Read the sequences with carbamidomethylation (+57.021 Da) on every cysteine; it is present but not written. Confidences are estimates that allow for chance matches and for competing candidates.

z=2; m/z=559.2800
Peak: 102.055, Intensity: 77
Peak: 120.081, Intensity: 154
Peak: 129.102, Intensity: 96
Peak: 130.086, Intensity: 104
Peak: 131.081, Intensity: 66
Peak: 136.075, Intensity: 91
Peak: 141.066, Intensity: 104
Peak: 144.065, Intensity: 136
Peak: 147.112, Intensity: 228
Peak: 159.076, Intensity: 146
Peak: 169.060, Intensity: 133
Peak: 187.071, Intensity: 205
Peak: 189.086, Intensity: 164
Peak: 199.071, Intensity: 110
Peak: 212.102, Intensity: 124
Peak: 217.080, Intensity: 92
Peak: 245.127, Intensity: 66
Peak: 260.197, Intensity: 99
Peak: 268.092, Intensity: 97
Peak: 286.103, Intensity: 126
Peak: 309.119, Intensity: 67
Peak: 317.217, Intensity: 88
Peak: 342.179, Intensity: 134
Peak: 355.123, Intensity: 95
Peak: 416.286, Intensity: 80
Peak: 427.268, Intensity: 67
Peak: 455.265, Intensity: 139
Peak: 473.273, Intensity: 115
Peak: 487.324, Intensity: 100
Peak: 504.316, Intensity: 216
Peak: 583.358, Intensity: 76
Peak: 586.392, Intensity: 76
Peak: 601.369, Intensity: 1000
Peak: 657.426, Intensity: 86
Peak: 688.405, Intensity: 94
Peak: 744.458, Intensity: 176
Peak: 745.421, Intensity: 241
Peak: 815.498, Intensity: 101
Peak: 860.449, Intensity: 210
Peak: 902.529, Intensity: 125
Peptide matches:
  EGADGSPPFIK 99%
Chemical formula: C50H76N12O17
Theoretical neutral mass: 1116.5451 Da
Precursor error: +0.3 ppm
Cleavages seen: 8 of 10
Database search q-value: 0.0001
Protein match: Tyrosine-protein kinase JAK3 (JAK3, P52333)
Protein positions: 658-668
Taxon: Homo sapiens
Precursor neutral mass: 1116.545 Da
Residues the ladder does not order: E1-G2, P8-F9
What each peak is: 601.369 y5 | 745.421 y7 | 147.112 y1 | 504.316 y4 | 860.449 y8 | 187.071 b2 | 120.081 F immonium | 159.076 a2 | 455.265 internal PPFI | 342.179 internal PPF | 169.060 b2-H2O | 130.086 y1-NH3 | 260.197 y2 | 129.102 y1-H2O | 355.123 b4-H2O | 688.405 y6 | 102.055 a1 | 245.127 internal PF

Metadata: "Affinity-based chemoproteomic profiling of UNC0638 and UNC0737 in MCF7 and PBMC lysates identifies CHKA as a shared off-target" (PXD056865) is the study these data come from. Material from Homo sapiens was analysed. Recorded for this sample: strain: peripheral blood mononuclear cells; material: whole cell lysate; extract: affinity pull-down on immobilised UNC0965 (biotinylated UNC0638). Enzyme: trypsin. The instrument used was Q Exactive. Peaks come from MaxQuant's processed lists, in which most multiply charged fragments are given as 1+.